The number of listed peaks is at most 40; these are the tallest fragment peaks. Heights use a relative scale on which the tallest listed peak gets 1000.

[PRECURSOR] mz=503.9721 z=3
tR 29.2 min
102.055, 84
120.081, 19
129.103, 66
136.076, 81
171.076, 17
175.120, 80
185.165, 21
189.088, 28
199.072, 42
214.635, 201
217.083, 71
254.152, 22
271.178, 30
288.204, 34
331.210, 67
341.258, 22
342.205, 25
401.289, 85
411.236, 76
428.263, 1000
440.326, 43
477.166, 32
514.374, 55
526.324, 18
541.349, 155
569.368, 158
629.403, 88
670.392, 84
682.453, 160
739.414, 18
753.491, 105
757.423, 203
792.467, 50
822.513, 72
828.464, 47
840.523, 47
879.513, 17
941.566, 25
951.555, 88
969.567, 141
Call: KVIVELASEIPGVR [0.99]
Modified residues: none | Calculated mass: 1508.8926 Da | Precursor error: +1.2 ppm | Bond coverage: 10 of 13 | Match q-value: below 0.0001 | Observed mass: 1508.894 Da | Stretches of unproven order: K1-I3, G12-V13
Peak labels: 428.263: y4, 757.423: y7, 214.635: y4++, 682.453: b6, 569.368: b5, 541.349: y5, 969.567: b9, 753.491: b7, 951.555: b9-H2O, 102.055: E immonium, 670.392: y6, 175.120: y1, 411.236: y4-NH3, 822.513: b8-H2O, 331.210: y3, 828.464: y8, 840.523: b8, 440.326: b4, 271.178: y5++, 941.566: a9, 342.205: IVE internal, 254.152: PGV internal, 341.258: b3, 739.414: y7-H2O
Likely co-fragmented peptide: ESYDILLR [z=2] - 217.083: b2, 288.204: y2, 401.289: y3, 514.374: y4, 629.403: y5, 792.467: y6

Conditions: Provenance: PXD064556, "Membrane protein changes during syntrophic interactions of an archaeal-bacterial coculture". The study covers Nitratidesulfovibrio vulgaris str. Hildenborough and Methanococcus maripaludis S2. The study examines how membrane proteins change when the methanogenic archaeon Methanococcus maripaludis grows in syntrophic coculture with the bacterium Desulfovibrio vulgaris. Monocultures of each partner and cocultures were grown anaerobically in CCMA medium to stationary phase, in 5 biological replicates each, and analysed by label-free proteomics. Recorded for this sample: material: whole cells; medium: CCMA medium, anaerobic, 37 °C; time: stationary phase. Cleavage enzyme: trypsin. For these measurements the instrument was Orbitrap Exploris 480 and fragmentation was done by HCD.